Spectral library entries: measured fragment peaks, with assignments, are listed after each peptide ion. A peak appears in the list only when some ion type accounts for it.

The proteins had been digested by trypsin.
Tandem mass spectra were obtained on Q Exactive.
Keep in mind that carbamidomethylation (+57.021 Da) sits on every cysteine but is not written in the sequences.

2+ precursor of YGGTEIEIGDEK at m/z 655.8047
561.291 <1.00> = y5
448.204 <0.98> = y4
803.415 <0.85> = y7
221.092 <0.78> = b2
690.333 <0.74> = y6
1147.548 <0.73> = y11
258.145 <0.53> = y2-H2O
276.156 <0.49> = y2
932.451 <0.43> = y8
1090.528 <0.37> = y10
193.098 <0.32> = a2
1033.510 <0.29> = y9
278.115 <0.26> = b3
361.151 <0.25> = b4-H2O
198.088 <0.13> = int GGT-H2O
391.185 <0.13> = y3
490.192 <0.11> = b5-H2O
672.328 <0.11> = y6-H2O
914.441 <0.09> = y8-H2O
302.099 <0.09> = int GDE
286.142 <0.09> = int IGD
415.185 <0.08> = int EIGD
216.098 <0.08> = int GGT
345.141 <0.08> = int GGTE
Reliability: 0.90

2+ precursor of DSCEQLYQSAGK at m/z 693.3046
362.203 <1.00> = y4
653.330 <0.82> = y6
345.087 <0.58> = b3-H2O
766.410 <0.46> = y7
204.134 <0.44> = y2
1023.505 <0.40> = y9
490.264 <0.24> = y5
262.087 <0.24> = int CE-CO
473.239 <0.24> = y5-NH3
894.465 <0.22> = y8
275.172 <0.20> = y3
877.440 <0.19> = y8-NH3
290.081 <0.17> = int CE
203.067 <0.17> = b2
363.098 <0.16> = b3
418.141 <0.12> = int CEQ
175.072 <0.12> = a2
186.125 <0.10> = y2-H2O
Reliability: 0.99

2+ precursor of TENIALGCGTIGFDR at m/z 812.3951
982.438 <1.00> = y9
1166.563 <0.88> = y11
345.141 <0.60> = b3
1095.520 <0.50> = y10
231.098 <0.40> = b2
175.119 <0.16> = y1
200.140 <0.15> = int NI-CO
228.135 <0.14> = int NI
458.226 <0.13> = b4
203.103 <0.13> = a2
494.241 <0.11> = y4
327.130 <0.09> = b3-H2O
213.087 <0.09> = b2-H2O
Reliability: 0.99

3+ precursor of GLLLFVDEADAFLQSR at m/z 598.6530
503.293 <1.00> = y4
650.362 <0.79> = y5
284.197 <0.61> = b3
390.210 <0.60> = y3
721.405 <0.49> = y6
836.427 <0.38> = y7
1151.537 <0.33> = y10
175.120 <0.18> = y1
245.078 <0.14> = int DE
233.166 <0.14> = int LF-CO
171.113 <0.14> = b2
261.161 <0.13> = int LF
262.151 <0.12> = y2
Reliability: 0.99